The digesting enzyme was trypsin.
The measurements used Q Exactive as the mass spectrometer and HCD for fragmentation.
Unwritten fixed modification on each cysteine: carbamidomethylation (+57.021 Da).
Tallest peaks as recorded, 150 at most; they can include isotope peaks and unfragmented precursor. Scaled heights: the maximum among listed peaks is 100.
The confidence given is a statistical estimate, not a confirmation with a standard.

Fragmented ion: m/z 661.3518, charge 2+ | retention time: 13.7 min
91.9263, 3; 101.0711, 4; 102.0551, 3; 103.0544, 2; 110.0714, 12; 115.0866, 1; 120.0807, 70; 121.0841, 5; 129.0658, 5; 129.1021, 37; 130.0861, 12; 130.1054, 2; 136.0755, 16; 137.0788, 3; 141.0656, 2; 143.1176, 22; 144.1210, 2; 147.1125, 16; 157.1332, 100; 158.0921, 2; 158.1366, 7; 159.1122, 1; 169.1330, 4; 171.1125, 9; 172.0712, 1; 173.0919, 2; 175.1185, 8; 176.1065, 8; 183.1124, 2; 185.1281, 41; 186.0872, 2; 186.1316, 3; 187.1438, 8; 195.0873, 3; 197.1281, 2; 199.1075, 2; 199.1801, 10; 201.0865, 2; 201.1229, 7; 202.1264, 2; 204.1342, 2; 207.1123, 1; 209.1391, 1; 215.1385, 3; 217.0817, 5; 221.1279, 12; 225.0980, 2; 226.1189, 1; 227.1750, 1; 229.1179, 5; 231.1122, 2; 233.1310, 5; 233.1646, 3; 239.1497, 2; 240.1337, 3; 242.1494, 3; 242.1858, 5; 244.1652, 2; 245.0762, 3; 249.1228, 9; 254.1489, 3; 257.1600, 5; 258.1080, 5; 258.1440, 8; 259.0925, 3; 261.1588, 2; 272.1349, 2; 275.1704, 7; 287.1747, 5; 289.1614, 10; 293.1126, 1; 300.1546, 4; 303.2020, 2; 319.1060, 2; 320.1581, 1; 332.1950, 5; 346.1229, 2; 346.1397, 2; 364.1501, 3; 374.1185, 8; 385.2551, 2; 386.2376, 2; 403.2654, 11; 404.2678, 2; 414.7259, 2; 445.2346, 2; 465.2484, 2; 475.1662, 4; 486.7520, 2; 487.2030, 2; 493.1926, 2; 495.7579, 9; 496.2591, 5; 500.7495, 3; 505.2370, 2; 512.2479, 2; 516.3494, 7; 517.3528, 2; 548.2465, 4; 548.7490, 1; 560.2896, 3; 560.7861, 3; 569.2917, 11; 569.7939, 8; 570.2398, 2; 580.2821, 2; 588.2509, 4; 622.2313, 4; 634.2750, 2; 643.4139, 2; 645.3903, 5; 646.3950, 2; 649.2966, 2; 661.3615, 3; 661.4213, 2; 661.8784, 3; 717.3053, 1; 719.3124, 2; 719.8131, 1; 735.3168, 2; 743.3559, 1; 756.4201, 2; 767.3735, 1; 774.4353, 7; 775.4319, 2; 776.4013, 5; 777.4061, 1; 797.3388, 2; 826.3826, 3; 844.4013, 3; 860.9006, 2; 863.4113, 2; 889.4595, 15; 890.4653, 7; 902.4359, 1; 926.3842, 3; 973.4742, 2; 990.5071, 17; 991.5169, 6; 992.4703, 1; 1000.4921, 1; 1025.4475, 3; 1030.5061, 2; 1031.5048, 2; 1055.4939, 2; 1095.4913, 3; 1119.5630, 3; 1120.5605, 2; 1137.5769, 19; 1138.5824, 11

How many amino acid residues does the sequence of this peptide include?
The peptide has 11 residues.

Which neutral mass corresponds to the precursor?
It comes to 1320.689 Da, via (m/z − 1.00728) × 2.

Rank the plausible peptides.
AIFTDEELKQK - 0.99

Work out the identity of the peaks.
imm(Q)	101.0711
imm(E)	102.0551
imm(F)	120.0807
imm(F) isotope	121.0841
y1-H2O	129.1021
y1-NH3	130.0861
y1-H2O isotope	130.1054
y1	147.1125
a2	157.1332
a2 isotope	158.1366
b2	185.1281
b2 isotope	186.1316
internal TD	217.0817
internal FT-CO	221.1279
internal FT-H2O	231.1122
internal IF-CO	233.1646
internal LK	242.1858
internal DE	245.0762
internal FT	249.1228
y2-H2O	257.1600
y2-NH3	258.1440
internal EE	259.0925
internal IF	261.1588
y2	275.1704
b3	332.1950
internal TDE	346.1229
internal FTD-H2O	346.1397
internal FTD	364.1501
internal DEE	374.1185
y3-H2O	385.2551
y3-NH3	386.2376
y3	403.2654
y3 isotope	404.2678
y7^2	445.2346
internal TDEE	475.1662
y8-H2O^2	486.7520
internal DEEL	487.2030
internal FTDE	493.1926
y8^2	495.7579
y8^2 isotope	496.2591
y4	516.3494
y4 isotope	517.3528
y9-H2O^2	560.2896
y9-H2O^2 isotope	560.7861
y9^2	569.2917
y9^2 isotope	569.7939
y5	645.3903
y5 isotope	646.3950
y6-H2O	756.4201
y6	774.4353
y6 isotope	775.4319
y7	889.4595
y7 isotope	890.4653
y8-NH3	973.4742
y8	990.5071
y8 isotope	991.5169
b9-NH3	1030.5061
b9-NH3 isotope	1031.5048
y9-H2O	1119.5630
y9-H2O isotope	1120.5605
y9	1137.5769
y9 isotope	1138.5824

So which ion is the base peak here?
What appears at m/z 157.1332 is a2, namely the first 2 residues (AI), charge 1+, minus CO.

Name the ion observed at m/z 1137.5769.
m/z 1137.5769 is assigned as y9, that is, the last 9 residues (FTDEELKQK), charge 1+.

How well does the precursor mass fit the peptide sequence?
Calculation gives m/z 661.3535, hence an error of -2.6 ppm.

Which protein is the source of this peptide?
Threonine synthase (Cthe_1381, A3DF84, Acetivibrio thermocellus), residues 206 to 216.